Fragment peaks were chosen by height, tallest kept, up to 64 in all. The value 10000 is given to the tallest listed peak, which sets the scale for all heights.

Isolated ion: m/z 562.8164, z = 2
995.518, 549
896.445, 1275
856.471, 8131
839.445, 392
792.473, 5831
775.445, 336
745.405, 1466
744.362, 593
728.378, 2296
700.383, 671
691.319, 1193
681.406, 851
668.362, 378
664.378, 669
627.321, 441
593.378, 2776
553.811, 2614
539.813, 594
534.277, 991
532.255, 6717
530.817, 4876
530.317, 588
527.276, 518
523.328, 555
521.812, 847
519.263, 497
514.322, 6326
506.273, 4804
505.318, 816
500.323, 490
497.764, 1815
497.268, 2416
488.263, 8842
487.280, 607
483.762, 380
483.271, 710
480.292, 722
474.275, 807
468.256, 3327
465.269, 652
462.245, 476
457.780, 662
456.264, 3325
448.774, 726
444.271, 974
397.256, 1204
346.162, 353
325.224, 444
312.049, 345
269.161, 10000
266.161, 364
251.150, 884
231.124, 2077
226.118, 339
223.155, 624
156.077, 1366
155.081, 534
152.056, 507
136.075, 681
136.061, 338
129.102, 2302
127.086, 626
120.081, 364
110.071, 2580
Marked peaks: [(269.161, "y2+ +HI"), (397.256, "y3+ +K"), (593.378, "y5+ +PV"), (532.255, "b4+"), (728.378, "b6+ +PV"), (856.471, "b7+ +K"), (497.268, "b8++ +H"), (251.150, "y2-H2O+"), (468.256, "b4-CH4SO+"), (664.378, "b6-CH4SO+"), (792.473, "b7-CH4SO+"), (839.445, "b7-NH3+"), (488.263, "b8-H2O++"), (700.383, "a6+"), (530.817, "precursor-CH4SO++"), (553.811, "precursor-H2O++"), (266.161, "int(KH)"), (325.224, "int(PVK)"), (110.071, "H immonium")]
Candidate peptides:
#1 RLM(+15.99)DPVKHI (confidence 99%)
Mods: oxidation on M3
Explained intensity: 58%
Bonds covered: 4 of 8
Taxon: Homo sapiens
Observed mass: 1123.618 Da
Residues the ladder does not order: R1-D4, P5-V6

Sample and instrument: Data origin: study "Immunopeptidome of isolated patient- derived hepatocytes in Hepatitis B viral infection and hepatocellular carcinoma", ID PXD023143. Source organism: Homo sapiens. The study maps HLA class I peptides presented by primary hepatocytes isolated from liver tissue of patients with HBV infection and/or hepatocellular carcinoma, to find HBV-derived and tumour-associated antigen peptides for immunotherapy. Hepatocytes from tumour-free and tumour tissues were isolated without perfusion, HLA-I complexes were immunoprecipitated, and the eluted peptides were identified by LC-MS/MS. Sample conditions: extract: HLA-I bound peptides (immunoprecipitation). The peptides under study were measured in the absence of a protease digestion step. Precursors were fragmented using HCD; instrument: Orbitrap Fusion Lumos.